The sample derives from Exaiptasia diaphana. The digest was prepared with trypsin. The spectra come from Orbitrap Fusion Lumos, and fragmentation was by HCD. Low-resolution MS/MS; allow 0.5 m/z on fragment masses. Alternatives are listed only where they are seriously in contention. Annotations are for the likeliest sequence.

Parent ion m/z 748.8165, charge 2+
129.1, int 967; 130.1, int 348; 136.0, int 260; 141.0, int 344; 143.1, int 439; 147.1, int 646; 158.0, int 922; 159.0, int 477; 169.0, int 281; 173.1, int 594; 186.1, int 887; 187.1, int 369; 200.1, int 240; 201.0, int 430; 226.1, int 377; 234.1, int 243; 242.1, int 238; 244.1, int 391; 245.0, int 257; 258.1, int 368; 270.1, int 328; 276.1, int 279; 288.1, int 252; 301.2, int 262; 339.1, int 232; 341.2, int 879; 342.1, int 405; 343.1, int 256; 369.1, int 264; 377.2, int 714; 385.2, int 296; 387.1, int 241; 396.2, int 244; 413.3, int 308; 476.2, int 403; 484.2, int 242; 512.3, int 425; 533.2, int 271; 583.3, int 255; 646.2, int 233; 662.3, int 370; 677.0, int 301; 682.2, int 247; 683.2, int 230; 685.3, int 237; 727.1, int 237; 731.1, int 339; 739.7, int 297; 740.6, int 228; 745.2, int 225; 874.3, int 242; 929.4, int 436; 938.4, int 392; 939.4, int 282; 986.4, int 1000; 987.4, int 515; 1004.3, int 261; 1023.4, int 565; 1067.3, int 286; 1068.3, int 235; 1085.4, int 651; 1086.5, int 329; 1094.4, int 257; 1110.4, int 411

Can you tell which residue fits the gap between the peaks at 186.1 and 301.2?
Taking the difference yields 115.1, in agreement with aspartate (D), residue mass 115.0.

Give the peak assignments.
147.1 = y1, 276.1 = y2, 377.2 = y3, 476.2 = y4, 662.3 = y5, 938.4 = y7, 1067.3 = y8, 186.1 = b2, 301.2 = b3, 129.1 = y1-H2O, 396.2 = y6-H2O(2+), 169.0 = b2-NH3, 1004.3 = b8-NH3, 158.0 = a2, 739.7 = p-H2O(2+), 159.0 = imm. W, 939.4 = y7 iso1, 1068.3 = y8 iso1

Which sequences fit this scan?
{"NADEEEM[Oxidation]WVTEK": 0.99}

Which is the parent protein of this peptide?
Spectrin beta chain (A0A913X4F3), residues 684 to 695; the same sequence is also encoded elsewhere (other genes: 1).

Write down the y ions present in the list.
y1, y2, y3, y4, y5, y7 and y8.